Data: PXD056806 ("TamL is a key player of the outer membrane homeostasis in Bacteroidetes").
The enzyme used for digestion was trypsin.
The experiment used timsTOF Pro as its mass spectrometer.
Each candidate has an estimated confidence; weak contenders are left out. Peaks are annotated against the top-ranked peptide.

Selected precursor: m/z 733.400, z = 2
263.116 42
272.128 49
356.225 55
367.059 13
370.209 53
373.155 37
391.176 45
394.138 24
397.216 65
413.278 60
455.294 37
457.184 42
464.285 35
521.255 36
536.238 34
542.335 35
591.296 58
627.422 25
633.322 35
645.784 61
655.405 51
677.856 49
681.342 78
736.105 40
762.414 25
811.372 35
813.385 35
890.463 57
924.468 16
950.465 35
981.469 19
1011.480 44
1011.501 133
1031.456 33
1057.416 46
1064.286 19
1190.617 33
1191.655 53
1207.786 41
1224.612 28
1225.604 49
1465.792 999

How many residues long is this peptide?
13 residues in total.

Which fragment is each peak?
356.225 (b3) | 391.176 (y3) | 455.294 (b4) | 542.335 (b5) | 591.296 (y5) | 655.405 (b6) | 811.372 (y7) | 924.468 (y8) | 1011.501 (y9) | 1190.617 (b11) | 1224.612 (y11)

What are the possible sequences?
LKNVSLGYSLDEK
Confidence in the match: secure
Other contenders: none close

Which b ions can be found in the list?
b3, b4, b5, b6 and b11.

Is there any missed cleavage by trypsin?
1 (after K2).